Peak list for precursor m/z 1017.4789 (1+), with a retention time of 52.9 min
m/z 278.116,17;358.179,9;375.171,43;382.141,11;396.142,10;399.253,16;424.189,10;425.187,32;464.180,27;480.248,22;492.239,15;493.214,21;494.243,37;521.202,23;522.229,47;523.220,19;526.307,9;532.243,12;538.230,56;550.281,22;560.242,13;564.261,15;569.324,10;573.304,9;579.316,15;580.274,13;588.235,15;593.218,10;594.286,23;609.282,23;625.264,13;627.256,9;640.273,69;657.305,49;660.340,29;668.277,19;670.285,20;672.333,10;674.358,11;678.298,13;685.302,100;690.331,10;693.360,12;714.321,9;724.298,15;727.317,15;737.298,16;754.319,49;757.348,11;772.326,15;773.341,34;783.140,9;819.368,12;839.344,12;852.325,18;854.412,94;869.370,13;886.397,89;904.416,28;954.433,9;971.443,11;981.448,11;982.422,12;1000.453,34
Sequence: YPYNFSNL, 0.99
Molecular formula: C49H64N10O14
Precursor error: +11.1 ppm
Protein: Zinc finger and BTB domain-containing protein 4 (ZBTB4, Q9P1Z0)
Location: 934-941
Order not shown by the fragments: none
Ions assigned: PYN internal 375.17, b3+ 424.19, YNF internal 425.19, y4+ 480.25, b4-NH3+ 521.20, b4+ 538.23, y5+ 594.29, a5+ 657.31, b5-NH3+ 668.28, b5+ 685.30, b6-H2O+ 754.32, y6+ 757.35, b6+ 772.33, y7+ 854.41, b7-NH3+ 869.37, b7+ 886.40, precursor-NH3+ 1000.45

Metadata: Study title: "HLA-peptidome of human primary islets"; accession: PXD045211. This sample is of Homo sapiens origin. Recorded for this sample: material: pancreatic islets; clinical group: non-diabetic donor; treatment: none (untreated); extract: HLA class I-bound peptides (W6/32 immunoprecipitation). No protease was added before measurement. MS/MS acquired on timsTOF SCP.